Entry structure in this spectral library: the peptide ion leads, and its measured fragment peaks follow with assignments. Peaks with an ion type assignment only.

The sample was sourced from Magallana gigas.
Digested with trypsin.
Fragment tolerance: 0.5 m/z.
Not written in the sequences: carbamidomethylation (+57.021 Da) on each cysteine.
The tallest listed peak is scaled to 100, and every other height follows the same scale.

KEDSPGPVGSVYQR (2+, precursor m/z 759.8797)
#1 345.25:3 = a3
#2 355.21:2 = b3-H2O
#3 373.28:5 = b3
#4 442.20:5 = b4-H2O
#5 460.21:3 = b4
#6 466.26:2 = y3
#7 530.44:8 = y10++
#8 548.28:9 = y4-NH3
#9 573.85:4 = y11++
#10 614.37:4 = b6
#11 652.42:2 = y5
#12 709.36:10 = y6
#13 710.48:5 = y6 M+1
#14 751.07:100 = precursor-H2O++
#15 810.43:4 = b8
#16 905.46:6 = y8
#17 906.56:3 = y8 M+1
#18 962.49:6 = y9
#19 963.54:2 = y9 M+1
#20 1059.51:32 = y10
#21 1060.50:14 = y10 M+1
#22 1146.56:13 = y11
#23 1147.60:9 = y11 M+1
#24 1261.61:5 = y12
#25 1262.59:4 = y12 M+1
#26 1372.62:2 = y13-H2O
#27 1390.71:4 = y13
#28 1391.70:3 = y13 M+1
Confidence: secure